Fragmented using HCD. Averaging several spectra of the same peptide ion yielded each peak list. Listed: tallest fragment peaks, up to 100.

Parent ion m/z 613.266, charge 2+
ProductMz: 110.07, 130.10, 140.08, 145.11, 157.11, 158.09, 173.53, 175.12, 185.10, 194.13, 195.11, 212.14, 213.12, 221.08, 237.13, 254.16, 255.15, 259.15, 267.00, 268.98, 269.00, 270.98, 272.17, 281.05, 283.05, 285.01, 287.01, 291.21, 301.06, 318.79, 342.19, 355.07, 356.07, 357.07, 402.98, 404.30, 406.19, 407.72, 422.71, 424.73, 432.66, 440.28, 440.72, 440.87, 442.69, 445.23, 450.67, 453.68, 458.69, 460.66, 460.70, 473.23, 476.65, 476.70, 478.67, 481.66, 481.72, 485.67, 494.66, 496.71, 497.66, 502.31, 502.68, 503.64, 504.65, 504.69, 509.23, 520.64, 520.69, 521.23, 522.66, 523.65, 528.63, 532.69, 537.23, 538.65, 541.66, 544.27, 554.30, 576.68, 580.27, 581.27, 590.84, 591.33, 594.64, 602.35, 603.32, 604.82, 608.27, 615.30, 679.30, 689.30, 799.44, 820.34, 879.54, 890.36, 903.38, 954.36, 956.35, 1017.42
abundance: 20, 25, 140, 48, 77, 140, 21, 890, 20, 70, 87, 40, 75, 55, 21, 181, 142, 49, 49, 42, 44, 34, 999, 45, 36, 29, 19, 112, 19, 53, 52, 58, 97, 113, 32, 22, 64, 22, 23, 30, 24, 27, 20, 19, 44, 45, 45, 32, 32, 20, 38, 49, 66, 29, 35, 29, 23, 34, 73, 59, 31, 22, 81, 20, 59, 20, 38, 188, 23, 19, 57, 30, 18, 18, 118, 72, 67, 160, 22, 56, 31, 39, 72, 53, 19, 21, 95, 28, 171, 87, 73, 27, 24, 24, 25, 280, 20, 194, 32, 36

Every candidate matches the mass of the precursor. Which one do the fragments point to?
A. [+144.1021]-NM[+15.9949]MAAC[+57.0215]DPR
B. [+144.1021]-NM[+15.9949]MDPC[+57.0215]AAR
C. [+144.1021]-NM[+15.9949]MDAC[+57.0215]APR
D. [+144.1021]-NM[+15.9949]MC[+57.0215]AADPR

A
Matched fragment ions of the b and y series: 10 for A, 6 for B, 8 for C and 8 for D.

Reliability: 98%
Annotated peaks: 175.12 y1, 272.17 y2, 689.30 y6, 820.34 y7, 259.15 b1, 406.19 b2, 537.23 b3, 608.27 b4, 679.30 b5, 954.36 b7, 157.11 y1-H2O, 158.09 y1-NH3, 254.16 y2-H2O, 255.15 y2-NH3, 903.38 y8-CH4SO, 342.19 b2-CH4SO, 473.23 b3-CH4SO, 544.27 b4-CH4SO, 615.30 b5-CH4SO, 890.36 b7-CH4SO, 509.23 a3, 580.27 a4, 581.27 prec-CH4SO++, 145.11 cleaved tag